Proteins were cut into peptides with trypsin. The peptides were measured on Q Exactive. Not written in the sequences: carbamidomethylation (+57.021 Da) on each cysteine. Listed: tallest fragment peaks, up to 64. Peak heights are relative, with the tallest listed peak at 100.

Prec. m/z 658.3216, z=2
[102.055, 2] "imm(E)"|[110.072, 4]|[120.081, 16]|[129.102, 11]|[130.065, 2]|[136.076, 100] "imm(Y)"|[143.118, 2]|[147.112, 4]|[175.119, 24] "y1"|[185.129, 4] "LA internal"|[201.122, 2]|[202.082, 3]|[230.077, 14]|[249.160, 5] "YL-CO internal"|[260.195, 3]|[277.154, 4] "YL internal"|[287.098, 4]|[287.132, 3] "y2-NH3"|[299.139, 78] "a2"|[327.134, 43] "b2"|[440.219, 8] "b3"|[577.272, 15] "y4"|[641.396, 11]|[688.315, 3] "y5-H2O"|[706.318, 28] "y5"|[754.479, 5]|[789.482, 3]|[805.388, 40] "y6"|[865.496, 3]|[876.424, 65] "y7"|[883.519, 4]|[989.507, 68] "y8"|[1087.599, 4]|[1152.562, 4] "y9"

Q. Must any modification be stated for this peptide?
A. None.

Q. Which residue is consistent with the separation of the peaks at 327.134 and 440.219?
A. The residue mass of leucine or isoleucine (L/I) is 113.084, which matches the gap of 113.085.

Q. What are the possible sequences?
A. YYLAVECLER
Posterior probability: 99%

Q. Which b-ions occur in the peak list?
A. b2 and b3.

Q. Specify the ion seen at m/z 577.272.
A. m/z 577.272, ion y4, the last 4 residues (CLER), charge 1+.

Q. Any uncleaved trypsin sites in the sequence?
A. None.